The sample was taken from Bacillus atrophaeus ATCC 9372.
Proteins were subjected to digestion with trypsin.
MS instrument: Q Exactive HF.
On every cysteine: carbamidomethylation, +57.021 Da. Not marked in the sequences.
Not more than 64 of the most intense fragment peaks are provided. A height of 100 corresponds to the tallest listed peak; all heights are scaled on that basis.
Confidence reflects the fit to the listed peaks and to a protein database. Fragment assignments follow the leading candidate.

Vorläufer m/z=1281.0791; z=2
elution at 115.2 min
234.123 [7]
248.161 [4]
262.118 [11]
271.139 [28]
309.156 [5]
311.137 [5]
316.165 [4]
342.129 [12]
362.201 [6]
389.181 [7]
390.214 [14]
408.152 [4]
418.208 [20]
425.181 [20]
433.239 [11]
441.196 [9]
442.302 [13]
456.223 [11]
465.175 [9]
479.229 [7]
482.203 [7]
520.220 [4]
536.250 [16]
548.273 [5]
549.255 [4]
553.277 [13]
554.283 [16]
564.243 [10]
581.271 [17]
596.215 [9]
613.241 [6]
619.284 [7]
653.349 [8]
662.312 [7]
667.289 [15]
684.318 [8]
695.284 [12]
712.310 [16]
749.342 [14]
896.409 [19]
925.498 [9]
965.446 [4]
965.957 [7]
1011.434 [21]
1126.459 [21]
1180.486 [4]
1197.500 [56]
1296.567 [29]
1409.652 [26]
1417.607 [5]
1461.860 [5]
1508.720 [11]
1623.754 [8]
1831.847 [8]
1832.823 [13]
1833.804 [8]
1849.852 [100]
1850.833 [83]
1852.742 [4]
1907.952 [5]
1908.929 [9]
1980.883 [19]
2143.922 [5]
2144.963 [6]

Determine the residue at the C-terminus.
Lysine [K].

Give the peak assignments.
248.161 = y2+ +TK | 362.201 = y3+ +N | 433.239 = y4+ +A | 548.273 = y5+ +D | 662.312 = y6+ +N | 749.342 = y7+ +S | 896.409 = y8+ +F | 1011.434 = y9+ +D | 1126.459 = y10+ +D | 1197.500 = y11+ +A | 1296.567 = y12+ +V | 1409.652 = y13+ +L | 1508.720 = y14+ +V | 1623.754 = y15+ +D | 1849.852 = y17+ +PE | 1980.883 = y18+ +M | 271.139 = b3+ +GVN | 418.208 = b4+ +F | 581.271 = b5+ +Y | 712.310 = b6+ +M | 1831.847 = y17-H2O+ | 1832.823 = y17-NH3+ | 564.243 = b5-NH3+ | 695.284 = b6-NH3+ | 390.214 = a4+ | 553.277 = a5+ | 684.318 = a6+ | 234.123 = NF-CO internal | 262.118 = NF internal | 311.137 = FY internal | 342.129 = PED internal | 425.181 = NFY internal | 441.196 = PEDV internal | 554.283 = PEDVL internal | 653.349 = PEDVLV internal

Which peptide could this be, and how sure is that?
GVNFYMPEDVLVADDFSNDANTK (0.99)

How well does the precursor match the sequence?
theoretical_mz=1281.0787; error=+0.3 ppm.

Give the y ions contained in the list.
y2, y3, y4, y5, y6, y7, y8, y9, y10, y11, y12, y13, y14, y15, y17 and y18.